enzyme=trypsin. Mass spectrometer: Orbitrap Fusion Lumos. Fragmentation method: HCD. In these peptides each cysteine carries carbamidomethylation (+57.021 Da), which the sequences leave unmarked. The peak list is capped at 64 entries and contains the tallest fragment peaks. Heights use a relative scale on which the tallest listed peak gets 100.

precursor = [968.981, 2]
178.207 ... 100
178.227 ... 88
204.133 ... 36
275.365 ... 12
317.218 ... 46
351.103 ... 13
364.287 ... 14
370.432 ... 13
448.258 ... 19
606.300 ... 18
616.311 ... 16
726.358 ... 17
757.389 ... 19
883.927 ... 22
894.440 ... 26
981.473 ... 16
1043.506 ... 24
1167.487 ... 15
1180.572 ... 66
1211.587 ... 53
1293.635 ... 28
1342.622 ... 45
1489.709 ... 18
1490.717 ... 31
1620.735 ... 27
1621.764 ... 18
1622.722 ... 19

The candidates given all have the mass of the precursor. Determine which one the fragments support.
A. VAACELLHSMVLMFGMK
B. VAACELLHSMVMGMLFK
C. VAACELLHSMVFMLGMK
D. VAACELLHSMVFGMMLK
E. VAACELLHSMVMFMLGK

(E)
Series b and y, matched ions: 10 for A, 11 for B, 12 for C, 10 for D and 16 for E.

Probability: 99%
Fragment matches: y10 (1180.572), b11 (1211.587), y3 (317.218), b12 (1342.622), y2 (204.133), b13 isotope (1490.717), y11 (1293.635), b14 (1620.735), b8 (894.440), y9 (1043.506), y15++ (883.927), y4 (448.258), b7 (757.389), b13 (1489.709), b11++ (606.300), y6 (726.358), b9 (981.473)